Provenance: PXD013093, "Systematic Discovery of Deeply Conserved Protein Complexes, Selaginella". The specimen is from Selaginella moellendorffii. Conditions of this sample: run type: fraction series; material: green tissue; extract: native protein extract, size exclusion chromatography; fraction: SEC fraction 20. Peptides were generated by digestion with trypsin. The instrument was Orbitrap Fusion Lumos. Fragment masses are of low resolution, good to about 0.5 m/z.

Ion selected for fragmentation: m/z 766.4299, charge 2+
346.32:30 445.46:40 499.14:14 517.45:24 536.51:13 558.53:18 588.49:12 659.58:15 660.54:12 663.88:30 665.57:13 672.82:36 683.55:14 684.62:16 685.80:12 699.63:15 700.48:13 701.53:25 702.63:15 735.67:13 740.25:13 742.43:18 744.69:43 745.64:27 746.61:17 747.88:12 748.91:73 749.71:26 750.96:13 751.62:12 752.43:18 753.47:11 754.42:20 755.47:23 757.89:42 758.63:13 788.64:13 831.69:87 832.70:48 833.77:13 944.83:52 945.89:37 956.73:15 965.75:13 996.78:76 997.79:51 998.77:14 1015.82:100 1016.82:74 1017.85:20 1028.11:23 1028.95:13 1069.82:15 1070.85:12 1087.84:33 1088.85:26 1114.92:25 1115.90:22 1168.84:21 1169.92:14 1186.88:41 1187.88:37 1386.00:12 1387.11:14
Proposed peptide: TSTQVALSWLVAQK (confidence 0.99)
Modified residues: none
Elemental formula: C69H114N18O21
Calculated mass: 1530.8406 Da
Error: +3.0 ppm
Matched intensity: 60%
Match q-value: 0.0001
Source protein: NADP-dependent oxidoreductase domain-containing protein (SELMODRAFT_168066, D8R5J5)
Location: 297-310
Protein's organism: Selaginella moellendorffii
Precursor neutral mass: 1530.845 Da
Ions assigned: y3 at 346.32 | y4 at 445.46 | b5 at 517.45 | y5 at 558.53 | b6 at 588.49 | y12^2+ at 672.82 | b7-18 at 683.55 | b7-17 at 684.62 | b7 at 701.53 | b7 isotope at 702.63 | y6 at 744.69 | p-18^2+ at 757.89 | b8 at 788.64 | y7 at 831.69 | y7 isotope at 832.70 | y8 at 944.83 | y8 isotope at 945.89 | b9-18 at 956.73 | y9 at 1015.82 | y9 isotope at 1016.82 | b10-18 at 1069.82 | b10-18 isotope at 1070.85 | b10 at 1087.84 | b10 isotope at 1088.85 | y10 at 1114.92 | y10 isotope at 1115.90 | b11-18 at 1168.84 | b11-18 isotope at 1169.92 | b11 at 1186.88 | b11 isotope at 1187.88 | b13 at 1386.00